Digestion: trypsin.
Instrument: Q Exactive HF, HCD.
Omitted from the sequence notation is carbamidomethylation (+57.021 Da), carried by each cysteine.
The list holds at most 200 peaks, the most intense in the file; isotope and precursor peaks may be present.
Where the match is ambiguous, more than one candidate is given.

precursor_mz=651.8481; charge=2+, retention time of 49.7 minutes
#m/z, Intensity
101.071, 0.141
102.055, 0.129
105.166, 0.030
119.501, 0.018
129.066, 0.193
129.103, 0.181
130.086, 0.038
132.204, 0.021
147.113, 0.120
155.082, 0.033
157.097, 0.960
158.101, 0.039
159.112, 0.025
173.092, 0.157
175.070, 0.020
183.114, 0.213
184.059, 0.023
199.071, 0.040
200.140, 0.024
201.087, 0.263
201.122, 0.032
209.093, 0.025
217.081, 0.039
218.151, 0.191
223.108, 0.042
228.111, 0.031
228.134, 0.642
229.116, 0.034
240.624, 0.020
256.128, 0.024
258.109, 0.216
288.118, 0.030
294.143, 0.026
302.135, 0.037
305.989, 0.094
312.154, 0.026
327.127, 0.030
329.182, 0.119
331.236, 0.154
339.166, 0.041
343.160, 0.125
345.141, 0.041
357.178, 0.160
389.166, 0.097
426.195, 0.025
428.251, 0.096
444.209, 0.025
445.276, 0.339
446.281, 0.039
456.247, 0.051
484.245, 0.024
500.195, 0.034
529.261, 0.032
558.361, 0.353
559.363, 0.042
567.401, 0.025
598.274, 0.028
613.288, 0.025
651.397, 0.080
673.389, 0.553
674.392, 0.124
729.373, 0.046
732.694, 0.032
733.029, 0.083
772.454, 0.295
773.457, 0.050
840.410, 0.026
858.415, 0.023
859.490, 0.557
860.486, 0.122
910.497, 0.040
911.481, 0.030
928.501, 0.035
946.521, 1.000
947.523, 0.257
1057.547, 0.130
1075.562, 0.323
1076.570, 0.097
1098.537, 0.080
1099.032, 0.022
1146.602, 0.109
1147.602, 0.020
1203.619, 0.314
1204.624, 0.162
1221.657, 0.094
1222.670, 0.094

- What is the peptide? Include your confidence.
  VGAESSVDINLAK
Probability correct: 99%

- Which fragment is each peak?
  [(147.11, "y1"), (218.15, "y2"), (331.24, "y3"), (445.28, "y4"), (558.36, "y5"), (673.39, "y6"), (772.45, "y7"), (859.49, "y8"), (946.52, "y9"), (1075.56, "y10"), (1146.60, "y11"), (1203.62, "y12"), (157.10, "b2"), (228.13, "b3"), (357.18, "b4"), (444.21, "b5"), (858.42, "b9"), (130.09, "y1-NH3"), (201.12, "y2-NH3"), (428.25, "y4-NH3"), (928.50, "y9-H2O"), (1057.55, "y10-H2O"), (339.17, "b4-H2O"), (426.20, "b5-H2O"), (840.41, "b9-H2O"), (129.10, "a2"), (200.14, "a3"), (329.18, "a4"), (101.07, "int(GA-CO)"), (129.07, "int(GA)"), (173.09, "int(AE-CO)"), (175.07, "int(SS)"), (199.07, "int(ES-H2O)"), (201.09, "int(AE)"), (217.08, "int(ES)"), (229.12, "int(DI)"), (258.11, "int(GAE)"), (288.12, "int(AES)"), (302.14, "int(SVD)"), (343.16, "int(DIN)"), (345.14, "int(GAES)"), (389.17, "int(SSVD)"), (456.25, "int(DINL)"), (102.06, "immonium E"), (158.10, "b2+i"), (446.28, "y4+i"), (559.36, "y5+i"), (674.39, "y6+i"), (773.46, "y7+i"), (860.49, "y8+i"), (947.52, "y9+i"), (1076.57, "y10+i"), (1147.60, "y11+i"), (1204.62, "y12+i")]